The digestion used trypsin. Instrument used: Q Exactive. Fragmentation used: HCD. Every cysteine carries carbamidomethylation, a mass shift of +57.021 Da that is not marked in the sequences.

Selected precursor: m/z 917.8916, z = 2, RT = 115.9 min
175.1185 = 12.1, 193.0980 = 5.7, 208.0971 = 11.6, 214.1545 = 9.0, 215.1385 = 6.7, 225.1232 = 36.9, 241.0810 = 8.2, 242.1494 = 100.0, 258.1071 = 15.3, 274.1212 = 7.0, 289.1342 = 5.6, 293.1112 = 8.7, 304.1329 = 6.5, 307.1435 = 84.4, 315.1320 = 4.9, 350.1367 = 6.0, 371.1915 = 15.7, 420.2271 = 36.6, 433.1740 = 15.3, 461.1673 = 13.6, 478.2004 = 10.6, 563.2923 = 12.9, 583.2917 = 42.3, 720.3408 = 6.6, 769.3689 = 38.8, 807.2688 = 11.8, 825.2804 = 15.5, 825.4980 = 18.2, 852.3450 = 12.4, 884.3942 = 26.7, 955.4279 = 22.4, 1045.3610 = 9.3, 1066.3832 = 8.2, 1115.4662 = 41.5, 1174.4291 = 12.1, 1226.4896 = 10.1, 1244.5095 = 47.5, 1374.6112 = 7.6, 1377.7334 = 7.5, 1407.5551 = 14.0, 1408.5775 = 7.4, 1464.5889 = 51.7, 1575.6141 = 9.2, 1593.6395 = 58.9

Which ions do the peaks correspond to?
mz,ion
307.1435,y2 +CK
420.2271,y3 +I
583.2917,y4 +Y
769.3689,y5 +W
884.3942,y6 +D
955.4279,y7 +A
1115.4662,y8 +C
1244.5095,y9 +E
1407.5551,y10 +Y
1464.5889,y11 +G
1593.6395,y12 +E
242.1494,b2 +LQ
371.1915,b3 +E
289.1342,y2-H2O
1226.4896,y9-H2O
1575.6141,y12-H2O
852.3450,y13-H2O^2
225.1232,b2-NH3
214.1545,a2
258.1071,int QE
274.1212,int IC
293.1112,int YE
315.1320,int QEG
350.1367,int EGY

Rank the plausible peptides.
LQEGYECADWYICK (0.99)

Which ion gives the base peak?
m/z 242.1494: b2, the first 2 residues (LQ), charge 1+.

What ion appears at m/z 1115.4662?
Ion: y8. m/z: 1115.4662. Corresponds to the last 8 residues (CADWYICK), charge 1+.

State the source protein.
Peroxiredoxin (aq_858, O67024), residues 206 to 219.

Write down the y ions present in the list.
y2, y3, y4, y5, y6, y7, y8, y9, y10, y11 and y12.